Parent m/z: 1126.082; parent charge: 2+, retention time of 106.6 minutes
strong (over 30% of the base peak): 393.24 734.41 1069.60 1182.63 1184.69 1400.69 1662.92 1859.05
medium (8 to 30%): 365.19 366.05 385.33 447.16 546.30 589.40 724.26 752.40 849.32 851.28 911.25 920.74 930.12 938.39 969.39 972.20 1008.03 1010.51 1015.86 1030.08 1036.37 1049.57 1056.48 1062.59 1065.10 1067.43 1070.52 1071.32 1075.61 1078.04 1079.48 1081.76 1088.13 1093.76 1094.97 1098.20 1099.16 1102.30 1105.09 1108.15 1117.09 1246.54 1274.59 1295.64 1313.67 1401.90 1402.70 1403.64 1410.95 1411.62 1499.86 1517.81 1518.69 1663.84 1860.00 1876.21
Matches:
* [+229.1629]-YPVYVSEDGYDTSVAK[+229.1629] (99%)
PTMs: a TMT 6/10/11-plex tag on the N-terminus and a TMT 6/10/11-plex tag on K16
Formula: C97[13C]8H157N19[15N]2O33
Calculated mass: 2250.1462 Da
Share of listed intensity explained: 66%
Cleavages seen: 11 of 15
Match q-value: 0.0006
Protein match: alpha-1,3-mannosyl-glycoprotein 2-beta-N-acetylglucosaminyltransferase (PAPYR_8739, A0ABQ8UE42)
Protein's organism: Paratrimastix pyriformis
Neutral mass: 2250.149 Da
Order not shown by the fragments: P2-V3, G9-Y10, T12-S13, A15-K16
Peak annotations: y2+ 447.16 | y3+ 546.30 | y5+ 734.41 | y6+ 849.32 | y8+ 1069.60 | y9+ 1184.69 | y10+ 1313.67 | y11+ 1400.69 | y12+ 1499.86 | y13+ 1662.92 | y15+ 1859.05 | y15++ 930.12 | b1+ 393.24 | b3+ 589.40 | b4+ 752.40 | b5+ 851.28 | b6+ 938.39 | b7+ 1067.43 | b8+ 1182.63 | b10+ 1402.70 | b11+ 1517.81 | y10-H2O+ 1295.64 | b7-H2O+ 1049.57 | a1+ 365.19 | p-H2O++ 1117.09 | y8+ iso1 1070.52 | b10+ iso1 1403.64 | b11+ iso1 1518.69 | y13+ iso1 1663.84 | y15+ iso1 1860.00

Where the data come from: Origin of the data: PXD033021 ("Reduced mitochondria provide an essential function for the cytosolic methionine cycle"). The origin of the sample is Paratrimastix pyriformis. Recorded for this sample: material: cells; tmt channels: differential centrifugation subcellular fractions (LOPIT). Digestion protease: trypsin. Setup: Orbitrap Fusion, CID. Expect fragment mass errors of up to 0.5 m/z.